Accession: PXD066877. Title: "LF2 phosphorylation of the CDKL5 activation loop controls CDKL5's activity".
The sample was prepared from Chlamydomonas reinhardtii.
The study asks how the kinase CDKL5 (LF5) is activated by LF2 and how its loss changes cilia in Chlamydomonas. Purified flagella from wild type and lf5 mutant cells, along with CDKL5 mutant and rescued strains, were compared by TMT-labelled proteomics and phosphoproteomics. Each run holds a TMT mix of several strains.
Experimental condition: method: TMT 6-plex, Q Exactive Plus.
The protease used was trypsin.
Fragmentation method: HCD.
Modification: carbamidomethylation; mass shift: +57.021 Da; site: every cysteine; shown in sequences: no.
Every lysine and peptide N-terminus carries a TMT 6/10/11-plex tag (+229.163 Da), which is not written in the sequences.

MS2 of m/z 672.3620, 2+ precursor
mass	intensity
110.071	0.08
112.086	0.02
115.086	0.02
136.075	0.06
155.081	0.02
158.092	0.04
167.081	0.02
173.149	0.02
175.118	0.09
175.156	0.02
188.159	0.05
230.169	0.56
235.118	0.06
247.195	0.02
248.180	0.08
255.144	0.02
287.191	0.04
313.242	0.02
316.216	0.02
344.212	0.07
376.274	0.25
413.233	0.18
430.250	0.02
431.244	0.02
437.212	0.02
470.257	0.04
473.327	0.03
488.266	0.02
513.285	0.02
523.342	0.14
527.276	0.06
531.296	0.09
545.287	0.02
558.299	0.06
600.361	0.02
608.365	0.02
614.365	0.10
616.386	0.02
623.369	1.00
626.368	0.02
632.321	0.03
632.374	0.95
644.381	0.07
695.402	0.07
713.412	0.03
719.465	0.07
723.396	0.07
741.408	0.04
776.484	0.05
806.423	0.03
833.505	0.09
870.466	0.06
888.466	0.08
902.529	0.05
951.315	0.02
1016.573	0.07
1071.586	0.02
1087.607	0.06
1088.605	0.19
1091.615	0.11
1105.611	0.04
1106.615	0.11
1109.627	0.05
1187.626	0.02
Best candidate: GGS[Phospho]GGPVFK
Conf.: 99%
Elemental formula: C52[13C]8H97N12[15N]2O18P | Explained intensity: 47% | Backbone bonds with an ion: 7 of 8 | Protein's organism: Chlamydomonas reinhardtii | Residues whose order the peaks leave open: P6-V7
Explained peaks:
230.169	whole tag
287.191	b(1)
316.216	a(2)
344.212	b(2)
376.274	y(1)
413.233	b(3)-H3PO4
470.257	b(4)-H3PO4
523.342	y(2)
527.276	b(5)-H3PO4
623.369	precursor-H3PO4++
719.465	y(4)
723.396	b(7)-H3PO4
776.484	y(5)
833.505	y(6)
870.466	b(8)-H3PO4
902.529	y(7)-H3PO4